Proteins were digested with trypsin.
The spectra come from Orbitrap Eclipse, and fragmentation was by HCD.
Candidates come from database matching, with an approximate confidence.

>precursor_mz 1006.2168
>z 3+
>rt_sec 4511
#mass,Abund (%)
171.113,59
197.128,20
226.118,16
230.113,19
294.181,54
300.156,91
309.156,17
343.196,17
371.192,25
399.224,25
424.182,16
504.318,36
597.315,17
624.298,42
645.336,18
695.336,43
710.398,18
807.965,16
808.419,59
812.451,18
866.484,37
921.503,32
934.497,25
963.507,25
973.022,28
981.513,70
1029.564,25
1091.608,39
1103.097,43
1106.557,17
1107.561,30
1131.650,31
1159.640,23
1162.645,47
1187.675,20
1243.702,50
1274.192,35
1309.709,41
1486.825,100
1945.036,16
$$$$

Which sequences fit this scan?
VAEVATQLFITNDKPNIAGLILAGSADFK
Confidence in the match: 99%
Could also be: none in contention

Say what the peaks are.
- 1486.825: y_15
- 300.156: b_3
- 171.113: b_2
- 808.419: y_8
- 294.181: y_2
- 1162.645: y_12
- 695.336: y_7
- 1103.097: y_21++
- 624.298: y_6
- 1309.709: y_25++
- 1091.608: y_11
- 1274.192: y_24++
- 921.503: y_9
- 973.022: y_19++
- 371.192: internal AEVA
- 399.224: b_4
- 1029.564: y_20++
- 1159.640: y_22++
- 230.113: internal TQ
- 812.451: b_8
- 343.196: internal TQL
- 807.965: y_16++
- 1945.036: y_19
Probable co-eluting peptide: AFIGHALGVDPQTVQIPVIGGHSGVTILPVLSQSQPLFK [z=4] - y_4 504.318, b_6 597.315, b_7 710.398, b_9 866.484, y_8 934.497, b_10 981.513, y_11 1243.702